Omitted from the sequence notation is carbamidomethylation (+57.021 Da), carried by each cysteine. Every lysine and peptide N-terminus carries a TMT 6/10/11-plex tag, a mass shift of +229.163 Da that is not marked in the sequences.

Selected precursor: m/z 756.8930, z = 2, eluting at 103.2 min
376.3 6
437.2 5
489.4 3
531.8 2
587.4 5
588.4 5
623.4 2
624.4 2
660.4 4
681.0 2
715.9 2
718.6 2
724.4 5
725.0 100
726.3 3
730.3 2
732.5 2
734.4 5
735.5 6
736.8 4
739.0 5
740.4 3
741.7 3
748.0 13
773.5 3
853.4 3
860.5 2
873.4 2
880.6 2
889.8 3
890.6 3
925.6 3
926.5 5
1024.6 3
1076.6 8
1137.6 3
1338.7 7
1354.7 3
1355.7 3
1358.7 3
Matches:
1. SLTEISTDFDR, probability 0.90
Modifications: only the fixed ones
Mass error: +2.9 ppm
Bond coverage: 5 of 10
Source protein: Ubiquitin carboxyl-terminal hydrolase CYLD (CYLD, Q9NQC7)
Species: Homo sapiens
Precursor neutral mass: 1511.771 Da
Ion assignments: y3 = 437.2, b4 = 660.4, y6 = 740.4, parent-H2O 2+ = 748.0, b5 = 773.5, y7 = 853.4, b6 = 860.5, b8 = 1076.6, b10 = 1338.7

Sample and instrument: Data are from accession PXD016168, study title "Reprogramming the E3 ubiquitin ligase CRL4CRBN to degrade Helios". The biological source of the sample is Homo sapiens. The sample: run type: fraction series; strain: Jurkat; material: cells; health: T-cell acute lymphoblastic leukemia cell line; time: 4 hours; tmt channels: vehicle (DMSO) x3, ALV1 1 µM, ALV2 1 µM; fraction: 7. The sample was digested using trypsin. The peptide ions were fragmented by CID; the mass spectrometer was Orbitrap Fusion Lumos. Fragment m/z values are accurate only to about 0.5.